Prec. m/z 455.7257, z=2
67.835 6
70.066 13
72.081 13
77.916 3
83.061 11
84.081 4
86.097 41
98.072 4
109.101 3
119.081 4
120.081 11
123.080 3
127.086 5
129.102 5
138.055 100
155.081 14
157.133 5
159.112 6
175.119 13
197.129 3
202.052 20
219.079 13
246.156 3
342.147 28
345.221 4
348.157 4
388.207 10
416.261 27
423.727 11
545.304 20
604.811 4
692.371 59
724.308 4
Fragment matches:
72.081 imm(V)
120.081 imm(F)
155.081 b2-CH4SO+
175.119 y1+
219.079 b2+
345.221 y3+
348.157 int. FEA
416.261 y4+
423.727 precursor-CH4SO++
545.304 y5+
692.371 y6+
Hits:
  AM(+15.99)FEAAVR (prob. 0.99)
Bonds covered: 5 of 7
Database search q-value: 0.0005
Source protein: pyruvate, phosphate dikinase (CHLRE_17g734548v5, A0A2K3CR97)
Protein positions: 768-775
Observed mass: 909.437 Da
Stretches of unproven order: A1-M2, A6-V7

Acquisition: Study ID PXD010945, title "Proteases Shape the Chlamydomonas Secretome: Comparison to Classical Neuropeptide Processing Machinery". Sample origin: Chlamydomonas reinhardtii. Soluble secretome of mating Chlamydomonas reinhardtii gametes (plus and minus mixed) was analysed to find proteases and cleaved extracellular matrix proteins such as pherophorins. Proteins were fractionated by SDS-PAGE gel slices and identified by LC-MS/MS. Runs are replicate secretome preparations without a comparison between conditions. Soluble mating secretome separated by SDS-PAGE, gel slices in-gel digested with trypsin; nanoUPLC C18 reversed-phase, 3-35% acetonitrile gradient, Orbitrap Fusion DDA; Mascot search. Experimental condition: material: soluble secretome of mating gametes; extract: SDS-PAGE gel slice, tryptic digest. Cleavage enzyme: trypsin. MS instrument: Orbitrap Fusion.